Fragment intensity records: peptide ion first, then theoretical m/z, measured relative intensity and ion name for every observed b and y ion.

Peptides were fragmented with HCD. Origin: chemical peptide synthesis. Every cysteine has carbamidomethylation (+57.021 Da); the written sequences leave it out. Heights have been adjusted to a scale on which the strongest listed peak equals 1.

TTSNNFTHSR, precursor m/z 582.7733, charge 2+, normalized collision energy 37
203.103|0.308 [b2]
262.151|0.452 [y2]
399.210|0.458 [y3]
500.258|0.739 [y4]
647.326|0.707 [y5]
761.369|0.492 [y6]
875.412|0.276 [y7]
962.444|1.000 [y8]

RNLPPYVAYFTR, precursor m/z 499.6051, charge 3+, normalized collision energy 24
175.119|0.020 [y1]
241.148|0.349 [b4++]
276.167|0.051 [y2]
289.674|0.268 [b5++]
293.653|0.059 [y4++]
329.171|0.019 [y5++]
371.206|0.083 [b6++]
378.706|0.042 [y6++]
384.235|0.423 [b3]
420.740|0.187 [b7++]
423.235|0.314 [y3]
456.259|0.108 [b8++]
481.288|0.070 [b4]
537.790|0.026 [b9++]
557.290|0.032 [y9++]
586.298|0.640 [y4]
657.336|0.938 [y5]
741.404|1.000 [b6]
756.404|0.340 [y6]
840.473|0.151 [b7]
911.510|0.114 [b8]
919.467|0.082 [y7]
1016.520|0.045 [y8]

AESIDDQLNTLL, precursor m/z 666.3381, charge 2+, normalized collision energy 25
132.102|0.663 [y1]
201.087|0.521 [b2]
245.186|0.710 [y2]
288.119|0.195 [b3]
346.234|0.098 [y3]
401.203|0.135 [b4]
460.277|0.084 [y4]
516.230|0.130 [b5]
759.316|0.144 [b7]
872.400|0.139 [b8]
986.443|0.250 [b9]
1087.490|1.000 [b10]

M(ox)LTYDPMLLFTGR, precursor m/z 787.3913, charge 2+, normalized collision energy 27
175.119|0.011 [y1]
232.140|0.044 [y2]
261.127|0.625 [b2]
333.188|0.089 [y3]
362.174|0.247 [b3]
467.763|0.071 [y8++]
480.257|0.209 [y4]
525.238|0.023 [b4]
593.341|0.153 [y5]
640.265|0.164 [b5]
657.332|0.011 [y11++]
706.425|0.061 [y6]
837.465|0.035 [y7]
868.358|0.009 [b7]
934.518|1.000 [y8]
1049.545|0.412 [y9]
1094.526|0.028 [b9]
1212.608|0.486 [y10]
1313.656|0.564 [y11]
1426.740|0.032 [y12]

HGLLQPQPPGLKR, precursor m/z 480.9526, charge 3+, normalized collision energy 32
175.119|0.049 [y1]
195.088|0.061 [b2]
211.132|0.006 [b4++]
275.161|0.069 [b5++]
285.690|0.069 [y5++]
308.172|0.131 [b3]
323.687|0.018 [b6++]
334.216|0.242 [y6++]
421.256|0.240 [b4]
446.772|0.021 [y8++]
473.319|0.043 [y4]
549.314|0.720 [b5]
570.372|0.279 [y5]
646.367|0.029 [b6]
667.425|1.000 [y6]
774.426|0.066 [b7]
795.484|0.010 [y7]
892.536|0.083 [y8]